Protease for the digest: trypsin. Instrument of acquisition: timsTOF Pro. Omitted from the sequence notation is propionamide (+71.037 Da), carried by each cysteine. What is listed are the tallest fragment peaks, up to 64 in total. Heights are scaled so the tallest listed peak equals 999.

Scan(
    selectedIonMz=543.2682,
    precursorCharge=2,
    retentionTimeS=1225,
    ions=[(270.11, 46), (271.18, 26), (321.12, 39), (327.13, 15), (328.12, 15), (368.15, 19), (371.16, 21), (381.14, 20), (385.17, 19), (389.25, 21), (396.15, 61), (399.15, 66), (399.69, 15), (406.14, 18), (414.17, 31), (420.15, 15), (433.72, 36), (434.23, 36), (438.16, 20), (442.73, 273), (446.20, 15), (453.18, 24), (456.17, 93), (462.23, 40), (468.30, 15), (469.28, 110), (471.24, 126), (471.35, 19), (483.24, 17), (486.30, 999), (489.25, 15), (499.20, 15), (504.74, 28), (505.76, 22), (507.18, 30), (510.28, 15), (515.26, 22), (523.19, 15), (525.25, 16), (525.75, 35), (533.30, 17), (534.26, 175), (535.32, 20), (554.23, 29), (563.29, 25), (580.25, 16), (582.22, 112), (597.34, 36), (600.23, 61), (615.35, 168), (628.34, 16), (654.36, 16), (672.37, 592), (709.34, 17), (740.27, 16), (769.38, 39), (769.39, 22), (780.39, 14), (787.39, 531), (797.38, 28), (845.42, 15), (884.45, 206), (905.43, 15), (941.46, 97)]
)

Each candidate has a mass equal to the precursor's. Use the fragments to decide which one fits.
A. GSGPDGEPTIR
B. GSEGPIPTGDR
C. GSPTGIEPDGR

Answer: A

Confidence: 0.99
Ions assigned: 486.30 y4; 672.37 y6; 787.39 y7; 442.73 y8(2+); 884.45 y8; 534.26 precursor-H2O(2+); 615.35 y5; 471.24 y9(2+); 582.22 b7-H2O; 469.28 y4-NH3; 941.46 y9; 399.15 int PDGE; 396.15 b5-H2O; 600.23 b7; 270.11 int GPD; 462.23 y9-H2O(2+); 769.38 y7-H2O; 434.23 y8-H2O(2+) M+1; 597.34 y5-H2O; 433.72 y8-H2O(2+); 414.17 b5; 271.18 y2-NH3; 453.18 b6-H2O; 505.76 y10-H2O(2+); 389.25 y3; 385.17 int GEPT; 654.36 y6-H2O; 468.30 y4-H2O